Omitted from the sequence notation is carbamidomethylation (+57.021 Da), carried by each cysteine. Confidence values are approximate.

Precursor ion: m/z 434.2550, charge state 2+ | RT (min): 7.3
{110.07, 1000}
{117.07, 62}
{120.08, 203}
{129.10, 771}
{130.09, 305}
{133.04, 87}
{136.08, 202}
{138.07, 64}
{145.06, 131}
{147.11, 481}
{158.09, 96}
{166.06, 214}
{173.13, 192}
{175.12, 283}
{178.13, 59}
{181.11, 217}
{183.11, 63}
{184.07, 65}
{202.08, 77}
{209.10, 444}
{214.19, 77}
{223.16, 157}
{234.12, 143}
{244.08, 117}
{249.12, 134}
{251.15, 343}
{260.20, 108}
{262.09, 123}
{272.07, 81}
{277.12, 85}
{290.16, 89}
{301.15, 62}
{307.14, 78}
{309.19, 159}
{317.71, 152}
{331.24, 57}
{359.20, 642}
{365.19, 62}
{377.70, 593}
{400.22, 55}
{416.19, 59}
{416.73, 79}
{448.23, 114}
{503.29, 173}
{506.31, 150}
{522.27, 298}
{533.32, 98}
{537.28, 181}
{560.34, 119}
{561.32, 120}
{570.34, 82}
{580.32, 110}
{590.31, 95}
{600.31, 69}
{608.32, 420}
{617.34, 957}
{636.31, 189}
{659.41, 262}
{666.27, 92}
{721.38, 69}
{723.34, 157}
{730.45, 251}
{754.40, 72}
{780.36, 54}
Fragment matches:
- 147.11: y1
- 260.20: y2
- 331.24: y3
- 560.34: y6
- 659.41: y7
- 730.45: y8
- 209.10: b2
- 365.19: b4
- 537.28: b6
- 608.32: b7
- 129.10: y1-H2O
- 130.09: y1-NH3
- 290.16: b3-H2O
- 448.23: b5-H2O
- 590.31: b7-H2O
- 181.11: a2
- 580.32: a7
- 301.15: int. GTAA
- 110.07: H immonium
Best candidate: HAVGTAAIK, near certain, 99%
Mods: none | Calculated monoisotopic mass: 866.4974 Da | Explained intensity: 41% | Cleavages seen: 7 of 8 | Protein match: Carboxypeptidase A4 (cpa4, Q6GMH9)

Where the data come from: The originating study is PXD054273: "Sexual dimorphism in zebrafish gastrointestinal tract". Taxonomy: Danio rerio. Experimental condition: material: gastrointestinal tract. Protein digestion was performed with trypsin. MS/MS on Q Exactive HF, fragmentation by HCD.